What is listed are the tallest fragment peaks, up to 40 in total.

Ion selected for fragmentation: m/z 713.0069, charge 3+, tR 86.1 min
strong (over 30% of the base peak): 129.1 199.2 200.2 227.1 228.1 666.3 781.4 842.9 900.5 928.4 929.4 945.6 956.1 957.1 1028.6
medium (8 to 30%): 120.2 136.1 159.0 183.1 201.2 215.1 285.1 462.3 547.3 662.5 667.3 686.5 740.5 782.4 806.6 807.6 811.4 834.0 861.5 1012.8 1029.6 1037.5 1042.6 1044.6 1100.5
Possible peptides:
#1 LLAQVHDMETAFDGFWEK - 99%
Molecular formula: C98H141N23O29S; Error: +0.1 ppm; Matched intensity: 44%; Bond coverage: 9 of 17; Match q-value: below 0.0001; Species: Mus musculus; Neutral mass: 2135.999 Da; Order not fixed by the main ion series: A3-V5, D7-E9, T10-A11, G14-F15, W16-K18
Labelled peaks: 462.3 is y3 | 666.3 is y5 | 781.4 is y6 | 928.4 is y7 | 1100.5 is y9 | 806.6 is y13^2+ | 956.1 is y16^2+ | 1012.8 is y17^2+ | 227.1 is b2 | 662.5 is b6 | 1037.5 is b9 | 129.1 is y1-18 | 199.2 is a2 | 120.2 is imm(F) | 159.0 is imm(W) | 667.3 is y5 iso1 | 782.4 is y6 iso1 | 929.4 is y7 iso1

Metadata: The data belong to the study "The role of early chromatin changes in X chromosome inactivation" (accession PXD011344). Sample species: Mus musculus. Conditions of this sample: strain: TX1072 female embryonic stem cell line or derived clone; material: embryonic stem cell nuclear extract; extract: anti-FLAG immunoprecipitation, on-bead digest. The proteins had been digested by trypsin. For these measurements the instrument was Orbitrap Fusion and fragmentation was done by HCD. Fragment masses are of low resolution, good to about 0.5 m/z.